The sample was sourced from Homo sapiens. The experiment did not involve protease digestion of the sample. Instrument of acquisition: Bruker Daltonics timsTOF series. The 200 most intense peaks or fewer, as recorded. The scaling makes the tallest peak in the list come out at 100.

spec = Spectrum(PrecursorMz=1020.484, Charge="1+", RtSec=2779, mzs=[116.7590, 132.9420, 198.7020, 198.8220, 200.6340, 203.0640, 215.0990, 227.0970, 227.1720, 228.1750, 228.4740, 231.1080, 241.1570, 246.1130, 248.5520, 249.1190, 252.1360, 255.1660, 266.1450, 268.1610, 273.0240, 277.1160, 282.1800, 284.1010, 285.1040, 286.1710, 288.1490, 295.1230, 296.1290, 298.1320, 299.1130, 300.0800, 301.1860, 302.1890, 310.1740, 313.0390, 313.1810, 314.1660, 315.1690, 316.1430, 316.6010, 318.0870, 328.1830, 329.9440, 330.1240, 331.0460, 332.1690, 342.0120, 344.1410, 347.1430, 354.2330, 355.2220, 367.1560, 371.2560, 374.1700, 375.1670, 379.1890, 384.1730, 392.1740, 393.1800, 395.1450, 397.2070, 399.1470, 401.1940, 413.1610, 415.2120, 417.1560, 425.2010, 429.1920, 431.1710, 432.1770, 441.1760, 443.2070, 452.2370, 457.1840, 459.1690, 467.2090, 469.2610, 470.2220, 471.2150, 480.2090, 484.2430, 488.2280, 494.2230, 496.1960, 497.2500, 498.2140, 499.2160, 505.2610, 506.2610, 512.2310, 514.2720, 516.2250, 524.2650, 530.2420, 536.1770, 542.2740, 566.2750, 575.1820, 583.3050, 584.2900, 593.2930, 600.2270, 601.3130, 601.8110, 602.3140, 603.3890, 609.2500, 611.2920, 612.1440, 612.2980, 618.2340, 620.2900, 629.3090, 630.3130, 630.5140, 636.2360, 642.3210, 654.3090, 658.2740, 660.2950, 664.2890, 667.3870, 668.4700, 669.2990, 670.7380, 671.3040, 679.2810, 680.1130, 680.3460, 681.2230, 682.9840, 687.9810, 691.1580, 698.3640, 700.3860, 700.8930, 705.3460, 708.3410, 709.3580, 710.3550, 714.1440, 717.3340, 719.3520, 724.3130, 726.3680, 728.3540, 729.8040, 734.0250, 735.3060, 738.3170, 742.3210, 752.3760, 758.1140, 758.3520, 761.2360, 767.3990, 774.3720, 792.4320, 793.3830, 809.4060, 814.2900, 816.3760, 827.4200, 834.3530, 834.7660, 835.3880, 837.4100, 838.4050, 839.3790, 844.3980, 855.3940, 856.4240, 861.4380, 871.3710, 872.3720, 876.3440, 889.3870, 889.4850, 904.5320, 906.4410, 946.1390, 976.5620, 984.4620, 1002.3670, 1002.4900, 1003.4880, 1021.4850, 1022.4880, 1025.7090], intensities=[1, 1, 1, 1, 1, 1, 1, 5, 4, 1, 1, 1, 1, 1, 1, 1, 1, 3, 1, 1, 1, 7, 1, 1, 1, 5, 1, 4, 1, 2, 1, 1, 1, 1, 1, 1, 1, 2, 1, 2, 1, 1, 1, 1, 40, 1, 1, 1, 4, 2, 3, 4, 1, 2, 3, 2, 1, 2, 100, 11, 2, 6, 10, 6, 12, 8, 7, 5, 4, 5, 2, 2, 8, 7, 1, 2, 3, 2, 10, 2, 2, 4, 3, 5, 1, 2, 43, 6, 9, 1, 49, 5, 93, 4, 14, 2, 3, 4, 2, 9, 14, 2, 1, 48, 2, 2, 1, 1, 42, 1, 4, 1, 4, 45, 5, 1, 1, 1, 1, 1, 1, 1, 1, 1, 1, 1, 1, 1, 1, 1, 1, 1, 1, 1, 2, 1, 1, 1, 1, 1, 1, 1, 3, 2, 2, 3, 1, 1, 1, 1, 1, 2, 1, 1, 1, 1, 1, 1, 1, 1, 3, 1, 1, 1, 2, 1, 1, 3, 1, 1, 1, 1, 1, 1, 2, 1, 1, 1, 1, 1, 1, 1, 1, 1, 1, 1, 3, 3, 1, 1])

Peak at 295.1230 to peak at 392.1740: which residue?
It works out to 97.0510, which fits proline (P) (residue mass 97.0528).

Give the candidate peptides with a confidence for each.
1) SVVDDIPEF, probability 0.99

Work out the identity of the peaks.
215.0990: internal VD | 227.0970: internal PE | 277.1160: y2-H2O | 286.1710: b3 | 295.1230: y2 | 296.1290: y2 13C | 314.1660: internal VVD | 315.1690: internal VVD 13C | 330.1240: internal VDD | 344.1410: internal DDI | 374.1700: y3-H2O | 392.1740: y3 | 393.1800: y3 13C | 401.1940: b4 | 429.1920: internal VVDD | 443.2070: internal VDDI | 488.2280: a5 | 498.2140: b5-H2O | 499.2160: b5-H2O 13C | 505.2610: y4 | 506.2610: y4 13C | 516.2250: b5 | 601.3130: a6 | 602.3140: a6 13C | 611.2920: b6-H2O | 612.2980: b6-H2O 13C | 620.2900: y5 | 629.3090: b6 | 630.3130: b6 13C | 698.3640: a7 | 708.3410: b7-H2O | 717.3340: y6-H2O | 726.3680: b7 | 735.3060: y6 | 816.3760: y7-H2O | 834.3530: y7 | 837.4100: b8-H2O | 838.4050: b8-H2O 13C | 855.3940: b8 | 1002.4900: parent-H2O | 1003.4880: parent-NH3

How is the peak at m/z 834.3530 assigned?
The signal at m/z 834.3530 corresponds to y7, namely the last 7 residues (VDDIPEF), charge 1+.

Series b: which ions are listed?
b3, b4, b5, b6, b7 and b8.

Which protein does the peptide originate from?
DIS3-like exonuclease 1 (DIS3L, Q8TF46), residues 602 to 610.

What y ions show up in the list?
y2, y3, y4, y5, y6 and y7.